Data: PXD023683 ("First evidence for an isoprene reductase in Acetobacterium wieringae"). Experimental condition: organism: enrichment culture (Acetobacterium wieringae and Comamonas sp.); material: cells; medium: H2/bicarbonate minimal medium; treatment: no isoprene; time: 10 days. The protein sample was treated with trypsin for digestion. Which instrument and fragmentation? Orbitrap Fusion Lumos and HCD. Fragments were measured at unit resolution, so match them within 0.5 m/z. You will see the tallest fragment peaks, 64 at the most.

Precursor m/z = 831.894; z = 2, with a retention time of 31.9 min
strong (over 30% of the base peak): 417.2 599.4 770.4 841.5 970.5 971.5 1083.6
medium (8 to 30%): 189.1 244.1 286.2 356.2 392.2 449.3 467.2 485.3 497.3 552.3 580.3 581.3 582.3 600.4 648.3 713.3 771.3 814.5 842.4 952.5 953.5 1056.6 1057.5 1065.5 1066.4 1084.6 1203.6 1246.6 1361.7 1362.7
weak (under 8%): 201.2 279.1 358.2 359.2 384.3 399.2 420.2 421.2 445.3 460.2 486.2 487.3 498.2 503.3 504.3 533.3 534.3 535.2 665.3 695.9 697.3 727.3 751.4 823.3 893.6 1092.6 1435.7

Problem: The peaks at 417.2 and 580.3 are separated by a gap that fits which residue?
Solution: For a gap of 163.1, the match is tyrosine (Y), with residue mass 163.1.

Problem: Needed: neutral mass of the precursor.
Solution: 1661.773 Da, the result of (m/z minus 1.00728) times 2.

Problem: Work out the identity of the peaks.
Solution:
244.1,y2
358.2,y3
445.3,y4
599.4,y6
713.3,y7
770.4,y8
841.5,y9
970.5,y10
1083.6,y11
1246.6,y12
1361.7,y13
189.1,b2
417.2,b4
580.3,b5
893.6,b8
485.3,y5-17
582.3,y6-17
952.5,y10-18
1065.5,y11-18
533.3,y11-18^2
399.2,b4-18
552.3,a5
665.3,a6
600.4,y6 M+1
771.3,y8 M+1
842.4,y9 M+1
971.5,y10 M+1
1084.6,y11 M+1
1362.7,y13 M+1

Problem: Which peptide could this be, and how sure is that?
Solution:
  MGIDYIEAGNPGSNPK (very strong)

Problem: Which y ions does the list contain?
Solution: y2, y3, y4, y6, y7, y8, y9, y10, y11, y12 and y13.

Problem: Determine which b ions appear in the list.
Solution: b2, b4, b5 and b8.